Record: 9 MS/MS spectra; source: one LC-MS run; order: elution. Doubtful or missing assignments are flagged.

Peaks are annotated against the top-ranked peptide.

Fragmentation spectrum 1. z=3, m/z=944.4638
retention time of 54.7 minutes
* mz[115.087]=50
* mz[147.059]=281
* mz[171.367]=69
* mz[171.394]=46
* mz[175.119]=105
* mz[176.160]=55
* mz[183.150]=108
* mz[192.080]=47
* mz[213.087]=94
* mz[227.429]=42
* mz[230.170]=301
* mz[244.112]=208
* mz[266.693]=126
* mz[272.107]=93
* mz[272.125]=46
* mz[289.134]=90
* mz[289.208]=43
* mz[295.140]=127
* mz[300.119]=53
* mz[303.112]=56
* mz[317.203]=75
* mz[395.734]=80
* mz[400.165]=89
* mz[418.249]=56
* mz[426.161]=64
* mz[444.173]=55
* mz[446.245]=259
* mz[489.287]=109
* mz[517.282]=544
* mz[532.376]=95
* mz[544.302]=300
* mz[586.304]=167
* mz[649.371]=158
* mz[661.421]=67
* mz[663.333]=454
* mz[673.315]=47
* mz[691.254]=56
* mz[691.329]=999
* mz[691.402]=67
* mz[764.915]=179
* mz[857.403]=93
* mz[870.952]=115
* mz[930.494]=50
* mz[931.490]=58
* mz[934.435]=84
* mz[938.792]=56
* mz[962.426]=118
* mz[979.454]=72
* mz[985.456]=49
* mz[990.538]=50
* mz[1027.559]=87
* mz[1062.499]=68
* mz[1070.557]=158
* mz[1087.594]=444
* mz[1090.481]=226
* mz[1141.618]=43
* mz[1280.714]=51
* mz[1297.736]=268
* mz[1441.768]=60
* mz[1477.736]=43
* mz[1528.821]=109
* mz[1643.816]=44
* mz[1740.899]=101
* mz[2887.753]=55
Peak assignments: 691.329: b4, 517.282: b3, 663.333: a4, 1087.594: y7, 230.170: intact tag, 544.302: y7^2+, 1297.736: y9, 446.245: b2, 1090.481: b7, 244.112: int C[+71.0371]P-CO, 764.915: y12^2+, 649.371: y9^2+, 1070.557: y7-NH3, 266.693: y2^2+, 962.426: b6, 870.952: y14^2+, 1528.821: y12, 489.287: a3, 175.119: y1, 1740.899: y14, 532.376: y2, 213.087: int PD, 272.107: int C[+71.0371]P, 400.165: int PC[+71.0371]Q, 934.435: a6, 395.734: y4^2+, 317.203: b1, 661.421: y3, 418.249: a2, 303.112: int C[+71.0371]Q, 444.173: int PDSGS, 300.119: int PDS, 1280.714: y9-NH3, 990.538: y6, 673.315: b4-H2O, 289.208: a1
Match: [+229.1629]-SEAC[+71.0371]PC[+71.0371]QPDSGSPLPAEEEK[+229.1629]R selected as M+1
ID confidence: highly likely

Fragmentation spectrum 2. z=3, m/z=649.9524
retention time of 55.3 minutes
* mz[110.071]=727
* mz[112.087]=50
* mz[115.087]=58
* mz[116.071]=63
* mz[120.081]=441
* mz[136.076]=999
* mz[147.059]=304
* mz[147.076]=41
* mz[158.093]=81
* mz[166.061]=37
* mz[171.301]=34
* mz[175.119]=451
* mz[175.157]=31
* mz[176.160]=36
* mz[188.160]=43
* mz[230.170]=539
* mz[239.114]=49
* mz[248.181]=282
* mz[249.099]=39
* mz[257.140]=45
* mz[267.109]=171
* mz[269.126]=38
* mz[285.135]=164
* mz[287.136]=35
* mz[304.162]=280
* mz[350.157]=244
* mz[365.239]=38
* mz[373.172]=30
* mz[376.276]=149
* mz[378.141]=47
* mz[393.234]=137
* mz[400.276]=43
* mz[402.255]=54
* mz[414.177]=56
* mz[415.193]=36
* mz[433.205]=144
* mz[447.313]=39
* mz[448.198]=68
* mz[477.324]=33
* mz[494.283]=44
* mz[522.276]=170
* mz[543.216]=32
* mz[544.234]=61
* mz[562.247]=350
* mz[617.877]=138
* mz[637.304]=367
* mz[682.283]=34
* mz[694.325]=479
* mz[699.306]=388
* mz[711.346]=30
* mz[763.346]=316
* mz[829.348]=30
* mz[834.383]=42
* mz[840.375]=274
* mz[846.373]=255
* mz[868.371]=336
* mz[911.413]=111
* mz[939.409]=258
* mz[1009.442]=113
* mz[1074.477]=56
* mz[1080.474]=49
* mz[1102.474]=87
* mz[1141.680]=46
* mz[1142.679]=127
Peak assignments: 136.076: Y immonium, 110.071: H immonium, 230.170: intact tag, 694.325: b4, 175.119: y1, 120.081: F immonium, 699.306: y5, 637.304: b3, 562.247: y4, 868.371: b5, 304.162: y2, 840.375: a5, 939.409: b6, 846.373: y6, 350.157: y5^2+, 267.109: int HE, 522.276: b2, 285.135: int FH, 433.205: y3, 393.234: b1, 1009.442: y7, 911.413: a6, 1102.474: b7, 158.093: y1-NH3, 448.198: int YFH, 544.234: y4-H2O, 1074.477: a7, 414.177: int FHE, 112.087: R-NH3 immonium, 239.114: int HE-CO, 1080.474: y8, 257.140: int FH-CO, 494.283: a2, 249.099: int HE-H2O, 365.239: a1, 415.193: y3-H2O, 287.136: y2-NH3, 682.283: y5-NH3, 829.348: y6-NH3
Match: [+229.1629]-YEN[+0.9840]GC[+71.0371]AYFHEEER
ID confidence: highly likely

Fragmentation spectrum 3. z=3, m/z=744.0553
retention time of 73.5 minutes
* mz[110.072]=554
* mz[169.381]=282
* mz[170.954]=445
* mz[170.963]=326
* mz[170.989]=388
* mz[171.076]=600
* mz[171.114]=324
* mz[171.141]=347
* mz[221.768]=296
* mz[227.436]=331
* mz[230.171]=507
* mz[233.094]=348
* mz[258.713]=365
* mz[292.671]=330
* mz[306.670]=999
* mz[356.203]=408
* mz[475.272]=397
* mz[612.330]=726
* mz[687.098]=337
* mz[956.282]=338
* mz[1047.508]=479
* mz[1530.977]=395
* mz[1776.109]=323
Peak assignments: 306.670: b4^2+, 612.330: b4, 110.072: H immonium, 230.171: intact tag, 1047.508: y9, 356.203: b5^2+, 475.272: b3
Match: [+229.1629]-GTSHVFPINPYGGQPC[+71.0371]VR selected as M+1
ID confidence: about even

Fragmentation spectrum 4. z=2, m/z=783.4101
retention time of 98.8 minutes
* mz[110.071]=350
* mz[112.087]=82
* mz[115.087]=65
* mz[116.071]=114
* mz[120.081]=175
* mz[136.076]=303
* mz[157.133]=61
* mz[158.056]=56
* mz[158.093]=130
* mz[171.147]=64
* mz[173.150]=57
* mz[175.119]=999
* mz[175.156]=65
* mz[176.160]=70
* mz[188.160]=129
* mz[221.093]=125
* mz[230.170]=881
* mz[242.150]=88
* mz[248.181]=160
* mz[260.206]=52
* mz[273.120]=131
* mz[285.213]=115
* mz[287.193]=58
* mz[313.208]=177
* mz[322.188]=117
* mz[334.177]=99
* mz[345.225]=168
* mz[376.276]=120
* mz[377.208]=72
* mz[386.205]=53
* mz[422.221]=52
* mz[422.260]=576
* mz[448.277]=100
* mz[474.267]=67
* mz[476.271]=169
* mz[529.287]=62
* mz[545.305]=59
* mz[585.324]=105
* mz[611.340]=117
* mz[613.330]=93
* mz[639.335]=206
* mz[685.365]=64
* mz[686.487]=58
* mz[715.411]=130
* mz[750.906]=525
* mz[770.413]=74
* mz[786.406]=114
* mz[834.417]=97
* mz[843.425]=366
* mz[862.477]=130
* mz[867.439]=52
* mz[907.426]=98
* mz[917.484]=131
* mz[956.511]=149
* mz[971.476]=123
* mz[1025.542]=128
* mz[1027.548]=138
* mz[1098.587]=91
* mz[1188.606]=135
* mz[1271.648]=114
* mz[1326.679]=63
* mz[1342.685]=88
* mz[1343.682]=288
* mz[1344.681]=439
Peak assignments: 175.119: y1, 230.170: intact tag, 750.906: parent-CH4SO^2+, 843.425: b5-CH4SO, 136.076: Y immonium, 639.335: b3-CH4SO, 120.081: F immonium, 476.271: b2-CH4SO, 956.511: b6-CH4SO, 1027.548: b7-CH4SO, 1188.606: y10, 273.120: y2-NH3, 158.093: y1-NH3, 862.477: y8, 715.411: y7, 1025.542: y9, 786.406: b4-CH4SO, 907.426: b5, 1098.587: b8-CH4SO, 242.150: int GIA, 112.087: R-NH3 immonium, 377.208: b1, 474.267: y4, 545.305: y5, 386.205: y3-NH3
Match: [TMT6plex]-M[Oxidation]YYFGIAALDR selected as M+1
ID confidence: almost certain

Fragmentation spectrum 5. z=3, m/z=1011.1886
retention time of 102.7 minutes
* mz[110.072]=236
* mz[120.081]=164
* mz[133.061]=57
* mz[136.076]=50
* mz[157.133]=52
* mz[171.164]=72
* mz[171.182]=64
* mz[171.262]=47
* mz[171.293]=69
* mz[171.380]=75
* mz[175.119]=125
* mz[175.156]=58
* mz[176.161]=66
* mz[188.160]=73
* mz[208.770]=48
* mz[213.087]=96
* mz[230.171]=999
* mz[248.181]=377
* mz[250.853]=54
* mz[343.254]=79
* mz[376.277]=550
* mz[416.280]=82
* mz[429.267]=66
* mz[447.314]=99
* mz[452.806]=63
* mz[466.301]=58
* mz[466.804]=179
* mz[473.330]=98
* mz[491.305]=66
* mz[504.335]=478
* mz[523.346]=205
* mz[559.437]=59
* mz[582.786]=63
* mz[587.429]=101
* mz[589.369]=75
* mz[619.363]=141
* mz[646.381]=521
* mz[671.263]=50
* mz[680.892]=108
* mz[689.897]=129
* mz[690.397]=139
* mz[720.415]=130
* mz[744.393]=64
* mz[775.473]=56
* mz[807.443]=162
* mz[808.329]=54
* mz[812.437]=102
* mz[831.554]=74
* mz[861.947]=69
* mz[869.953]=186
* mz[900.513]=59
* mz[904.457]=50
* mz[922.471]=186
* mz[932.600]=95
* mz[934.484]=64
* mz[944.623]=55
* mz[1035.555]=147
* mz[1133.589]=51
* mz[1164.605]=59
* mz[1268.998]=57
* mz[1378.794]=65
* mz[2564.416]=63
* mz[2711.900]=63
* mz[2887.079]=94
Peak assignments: 230.171: intact tag, 376.277: y1, 646.381: b7^2+, 504.335: y3, 523.346: b5^2+, 922.471: y7, 869.953: b11^2+, 466.804: b4^2+, 807.443: y6, 1035.555: y8, 619.363: y4, 690.397: b8^2+ isotope, 720.415: y5, 689.897: b8^2+, 680.892: b8-H2O^2+, 812.437: b10^2+, 587.429: b1, 447.314: y2, 932.600: b4, 416.280: b3^2+, 831.554: b3, 1378.794: b8, 1164.605: y9, 559.437: a1, 904.457: y7-H2O
Match: [TMT6plex]-K[TMT6plex]LMTIMDSMNDQELDSTDGAK[TMT6plex] selected as M+1
ID confidence: almost certain

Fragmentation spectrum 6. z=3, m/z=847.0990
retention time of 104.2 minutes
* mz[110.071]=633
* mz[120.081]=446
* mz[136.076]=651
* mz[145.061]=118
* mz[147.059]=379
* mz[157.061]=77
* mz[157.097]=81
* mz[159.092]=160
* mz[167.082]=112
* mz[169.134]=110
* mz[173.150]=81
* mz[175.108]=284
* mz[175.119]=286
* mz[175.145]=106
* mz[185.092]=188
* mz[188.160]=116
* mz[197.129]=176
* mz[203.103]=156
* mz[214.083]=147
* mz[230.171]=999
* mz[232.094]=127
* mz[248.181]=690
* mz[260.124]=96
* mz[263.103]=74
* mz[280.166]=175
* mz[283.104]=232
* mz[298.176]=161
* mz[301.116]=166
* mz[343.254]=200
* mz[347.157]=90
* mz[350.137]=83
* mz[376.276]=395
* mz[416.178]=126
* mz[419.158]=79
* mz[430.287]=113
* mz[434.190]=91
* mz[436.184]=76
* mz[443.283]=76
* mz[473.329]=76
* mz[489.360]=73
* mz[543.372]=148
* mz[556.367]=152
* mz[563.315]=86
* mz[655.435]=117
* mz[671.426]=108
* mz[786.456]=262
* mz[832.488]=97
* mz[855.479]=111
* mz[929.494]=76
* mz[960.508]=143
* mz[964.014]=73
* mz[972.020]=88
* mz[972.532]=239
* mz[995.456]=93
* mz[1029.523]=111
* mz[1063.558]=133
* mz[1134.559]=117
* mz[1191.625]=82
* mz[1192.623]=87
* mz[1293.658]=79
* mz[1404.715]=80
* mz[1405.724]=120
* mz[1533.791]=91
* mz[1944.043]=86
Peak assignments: 230.171: intact tag, 175.119: y1, 786.456: b5, 343.254: b1, 543.372: b3, 960.508: b6, 1063.558: y10, 1405.724: b10, 1134.559: b7, 430.287: b2, 671.426: b4, 832.488: y8, 1192.623: y12 isotope, 563.315: y5, 1191.625: y12
Match: [+229.1629]-LSLQN[+0.9840]C[+71.0371]C[+71.0371]LTGAGC[+71.0371]GVLSSTLR
ID confidence: highly likely

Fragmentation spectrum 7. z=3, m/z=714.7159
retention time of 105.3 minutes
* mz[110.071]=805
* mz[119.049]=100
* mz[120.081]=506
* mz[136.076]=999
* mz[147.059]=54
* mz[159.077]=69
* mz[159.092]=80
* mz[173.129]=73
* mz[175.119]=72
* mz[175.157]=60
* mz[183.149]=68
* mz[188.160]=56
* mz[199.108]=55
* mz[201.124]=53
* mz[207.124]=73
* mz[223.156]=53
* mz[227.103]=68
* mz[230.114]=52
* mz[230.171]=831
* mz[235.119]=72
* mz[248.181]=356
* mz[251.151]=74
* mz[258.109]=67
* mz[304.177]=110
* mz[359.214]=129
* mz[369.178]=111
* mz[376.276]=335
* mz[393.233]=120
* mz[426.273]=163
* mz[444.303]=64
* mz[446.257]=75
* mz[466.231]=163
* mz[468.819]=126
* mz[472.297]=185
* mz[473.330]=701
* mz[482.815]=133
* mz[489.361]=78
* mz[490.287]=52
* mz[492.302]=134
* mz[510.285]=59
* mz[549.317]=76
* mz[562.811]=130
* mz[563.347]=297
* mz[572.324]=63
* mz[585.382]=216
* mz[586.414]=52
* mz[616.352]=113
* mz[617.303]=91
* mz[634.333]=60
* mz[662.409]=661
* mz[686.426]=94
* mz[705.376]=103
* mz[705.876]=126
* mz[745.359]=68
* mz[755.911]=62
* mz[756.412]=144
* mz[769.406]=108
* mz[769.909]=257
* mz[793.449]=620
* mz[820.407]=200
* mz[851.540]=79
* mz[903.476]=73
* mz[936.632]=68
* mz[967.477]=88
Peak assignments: 230.171: intact tag, 473.330: y2, 120.081: F immonium, 376.276: y1, 820.407: b5, 756.412: b5-CH4SO, 967.477: b6, 903.476: b6-CH4SO, 586.414: y3, 490.287: b2
Match: [TMT6plex]-M[Oxidation]LSENFMSLQEIPK[TMT6plex] selected as M+1
ID confidence: less likely
Next best: [TMT6plex]-M[Oxidation]LSENFMSLQ[Deamidated]EIPK[TMT6plex], less likely
Either deamidation, or the instrument picked a heavier isotope.

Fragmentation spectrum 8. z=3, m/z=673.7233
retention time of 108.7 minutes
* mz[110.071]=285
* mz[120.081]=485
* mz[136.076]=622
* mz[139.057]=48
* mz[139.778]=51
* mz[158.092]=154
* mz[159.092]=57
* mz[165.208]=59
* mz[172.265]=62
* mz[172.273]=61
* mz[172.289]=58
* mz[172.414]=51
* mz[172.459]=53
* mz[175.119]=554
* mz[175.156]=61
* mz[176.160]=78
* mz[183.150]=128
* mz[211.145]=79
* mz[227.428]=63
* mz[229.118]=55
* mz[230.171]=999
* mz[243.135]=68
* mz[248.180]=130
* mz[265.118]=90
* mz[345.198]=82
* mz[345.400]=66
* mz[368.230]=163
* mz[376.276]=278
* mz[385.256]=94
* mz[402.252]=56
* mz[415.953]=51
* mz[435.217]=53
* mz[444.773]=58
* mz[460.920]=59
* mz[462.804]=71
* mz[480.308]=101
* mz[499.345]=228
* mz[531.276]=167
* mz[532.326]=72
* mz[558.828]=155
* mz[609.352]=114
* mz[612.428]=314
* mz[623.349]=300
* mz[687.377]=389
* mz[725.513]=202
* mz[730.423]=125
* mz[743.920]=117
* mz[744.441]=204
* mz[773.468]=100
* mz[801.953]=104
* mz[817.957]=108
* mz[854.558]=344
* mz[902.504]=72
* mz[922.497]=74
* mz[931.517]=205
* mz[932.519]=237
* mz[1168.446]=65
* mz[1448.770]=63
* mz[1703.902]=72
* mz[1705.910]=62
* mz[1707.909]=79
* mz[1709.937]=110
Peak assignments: 230.171: intact tag, 175.119: y1, 120.081: F immonium, 687.377: b7^2+, 623.349: b6^2+, 744.441: y10^2+, 531.276: b2, 368.230: y3-NH3, 558.828: b5^2+, 158.092: y1-NH3, 743.920: b8^2+, 801.953: y11^2+, 773.468: y6, 385.256: y3, 902.504: y7, 532.326: y4, 444.773: b3^2+, 159.092: W immonium
Match: [TMT6plex]-WDK[TMT6plex]VEEQLFPLR selected as M+1
ID confidence: almost certain

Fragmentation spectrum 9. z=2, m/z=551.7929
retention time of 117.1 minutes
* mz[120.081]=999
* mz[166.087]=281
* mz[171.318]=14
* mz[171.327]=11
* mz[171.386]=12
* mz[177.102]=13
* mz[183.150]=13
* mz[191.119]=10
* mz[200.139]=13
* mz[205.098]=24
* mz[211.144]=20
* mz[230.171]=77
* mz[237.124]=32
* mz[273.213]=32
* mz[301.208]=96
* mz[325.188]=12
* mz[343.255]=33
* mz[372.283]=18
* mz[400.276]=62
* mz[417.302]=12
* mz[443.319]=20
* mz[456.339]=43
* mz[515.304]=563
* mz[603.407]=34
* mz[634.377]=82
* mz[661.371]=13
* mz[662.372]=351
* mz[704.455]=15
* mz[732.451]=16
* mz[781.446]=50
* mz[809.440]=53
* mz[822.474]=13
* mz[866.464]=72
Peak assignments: 120.081: F immonium, 515.304: b3, 662.372: b4, 166.087: y1, 301.208: b1, 634.377: a4, 230.171: intact tag, 866.464: b6, 400.276: b2, 809.440: b5, 781.446: a5, 273.213: a1, 237.124: y2, 205.098: int FG, 372.283: a2, 177.102: int FG-CO
Match: [TMT6plex]-AVDFFGAF
ID confidence: almost certain

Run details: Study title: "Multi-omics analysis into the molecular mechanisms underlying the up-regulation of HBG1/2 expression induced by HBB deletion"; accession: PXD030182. Sample: Homo sapiens. Conditions of this sample: strain: HUDEP2; material: cells; mixed conditions: wild type and HBB knockout. The digesting enzyme was trypsin. Acquisition: HCD on LTQ Orbitrap.